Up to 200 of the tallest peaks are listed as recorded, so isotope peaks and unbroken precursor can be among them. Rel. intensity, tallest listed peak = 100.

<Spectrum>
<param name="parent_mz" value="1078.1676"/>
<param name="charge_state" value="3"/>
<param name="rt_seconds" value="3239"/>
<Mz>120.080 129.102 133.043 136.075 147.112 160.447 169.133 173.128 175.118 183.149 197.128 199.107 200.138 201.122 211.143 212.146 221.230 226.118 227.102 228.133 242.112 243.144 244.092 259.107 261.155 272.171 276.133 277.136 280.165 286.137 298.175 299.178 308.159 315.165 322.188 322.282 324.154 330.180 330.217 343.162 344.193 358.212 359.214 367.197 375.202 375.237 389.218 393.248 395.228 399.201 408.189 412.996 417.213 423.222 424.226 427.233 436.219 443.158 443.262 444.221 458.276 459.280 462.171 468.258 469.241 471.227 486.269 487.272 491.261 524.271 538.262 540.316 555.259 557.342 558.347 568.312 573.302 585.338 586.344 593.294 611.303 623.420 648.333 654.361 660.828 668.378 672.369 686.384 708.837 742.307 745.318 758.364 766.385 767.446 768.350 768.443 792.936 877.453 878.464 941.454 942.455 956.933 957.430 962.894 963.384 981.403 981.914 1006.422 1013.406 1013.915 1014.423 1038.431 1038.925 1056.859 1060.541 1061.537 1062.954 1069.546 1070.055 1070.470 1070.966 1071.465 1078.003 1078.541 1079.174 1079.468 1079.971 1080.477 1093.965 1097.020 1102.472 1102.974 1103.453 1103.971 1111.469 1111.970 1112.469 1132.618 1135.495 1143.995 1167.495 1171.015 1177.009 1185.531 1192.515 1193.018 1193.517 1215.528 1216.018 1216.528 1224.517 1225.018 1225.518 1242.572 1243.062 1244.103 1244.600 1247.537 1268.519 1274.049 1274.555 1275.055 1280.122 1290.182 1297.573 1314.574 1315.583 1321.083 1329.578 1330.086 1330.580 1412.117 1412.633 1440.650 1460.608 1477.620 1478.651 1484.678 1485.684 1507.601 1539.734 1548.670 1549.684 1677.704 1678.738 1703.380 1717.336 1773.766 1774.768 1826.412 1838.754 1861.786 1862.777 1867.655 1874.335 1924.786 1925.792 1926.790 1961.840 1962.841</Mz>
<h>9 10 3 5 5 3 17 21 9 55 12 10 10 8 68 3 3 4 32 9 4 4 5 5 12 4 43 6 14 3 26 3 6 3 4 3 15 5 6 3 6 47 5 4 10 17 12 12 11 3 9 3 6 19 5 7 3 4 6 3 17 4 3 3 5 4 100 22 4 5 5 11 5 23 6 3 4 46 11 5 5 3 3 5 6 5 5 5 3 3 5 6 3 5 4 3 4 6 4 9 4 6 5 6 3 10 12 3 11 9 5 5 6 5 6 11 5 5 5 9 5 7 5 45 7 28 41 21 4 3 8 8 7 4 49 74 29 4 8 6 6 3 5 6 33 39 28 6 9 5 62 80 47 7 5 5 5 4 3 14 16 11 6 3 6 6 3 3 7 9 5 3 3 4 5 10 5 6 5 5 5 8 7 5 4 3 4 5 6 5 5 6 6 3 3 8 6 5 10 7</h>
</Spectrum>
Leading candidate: SIPLFQVPEPVTSC(+57.02)EAYEEDRETFM(+15.99)NK, 0.99
Elemental formula: C141H214N34O49S2
Calculated mass: 3231.4740 Da
Matched intensity: 59%
Backbone bonds with an ion: 18 of 26
Protein: Alpha-fetoprotein (AFP, P02771)
Location: 135-161
Measured neutral mass: 3231.481 Da
Annotation: 120.08 = immonium F | 129.10 = y1-H2O | 133.04 = immonium C(cam) | 136.08 = immonium Y | 147.11 = y1 | 173.13 = a2 | 201.12 = b2 | 243.14 = y2-H2O | 261.16 = y2 | 280.17 = b3-H2O | 298.18 = b3 | 299.18 = b3 isotope | 324.15 = internal PEP | 344.19 = y3-CH4SO | 358.21 = internal PLF | 359.21 = internal PLF isotope | 375.20 = internal FQV | 389.22 = internal LFQ | 393.25 = b4-H2O | 408.19 = y3 | 423.22 = internal VPEP | 424.23 = internal VPEP isotope | 471.23 = y7 2+ | 486.27 = internal PLFQ | 487.27 = internal PLFQ isotope | 491.26 = y4-CH4SO | 524.27 = internal PEPVT | 540.32 = b5-H2O | 555.26 = y4 | 585.34 = internal PLFQV | 586.34 = internal PLFQV isotope | 611.30 = internal PEPVTS | 668.38 = b6-H2O | 686.38 = b6 | 767.45 = b7-H2O | 768.44 = b7-H2O isotope | 877.45 = y7-CH4SO | 878.46 = y7-CH4SO isotope | 941.45 = y7 | 942.46 = y7 isotope | 962.89 = y15 2+ | 981.40 = y16-CH4SO 2+ | 981.91 = y16-CH4SO 2+ isotope | 1013.41 = y16 2+ | 1013.92 = y16 2+ isotope | 1014.42 = y16 2+ 2nd isotope | 1062.95 = y17 2+ | 1079.47 = y18-CH4SO 2+ | 1079.97 = y18-CH4SO 2+ isotope | 1080.48 = y18-CH4SO 2+ 2nd isotope | 1102.47 = y18-H2O 2+ | 1102.97 = y18-H2O 2+ isotope | 1111.47 = y18 2+ | 1111.97 = y18 2+ isotope | 1112.47 = y18 2+ 2nd isotope | 1167.50 = y9-H2O | 1185.53 = y9 | 1192.52 = y20-CH4SO 2+ | 1193.02 = y20-CH4SO 2+ isotope | 1193.52 = y20-CH4SO 2+ 2nd isotope | 1224.52 = y20 2+ | 1225.02 = y20 2+ isotope | 1225.52 = y20 2+ 2nd isotope | 1274.05 = y21 2+ | 1274.56 = y21 2+ isotope | 1275.06 = y21 2+ 2nd isotope | 1314.57 = y10 | 1315.58 = y10 isotope | 1329.58 = y22-NH3 2+ | 1330.09 = y22-NH3 2+ isotope | 1330.58 = y22-NH3 2+ 2nd isotope | 1460.61 = y11-NH3 | 1477.62 = y11 | 1548.67 = y12 | 1549.68 = y12 isotope | 1677.70 = y13 | 1924.79 = y15 | 1925.79 = y15 isotope | 1926.79 = y15 2nd isotope

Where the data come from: Sample organism: Homo sapiens. Sample details: clinical group: histologically normal; time: fetal; material: heart; extract: basic reversed-phase peptide fractionation; method: basic reversed-phase fractionation, LTQ Orbitrap Elite; fraction: 13. MS/MS fragmentation: HCD.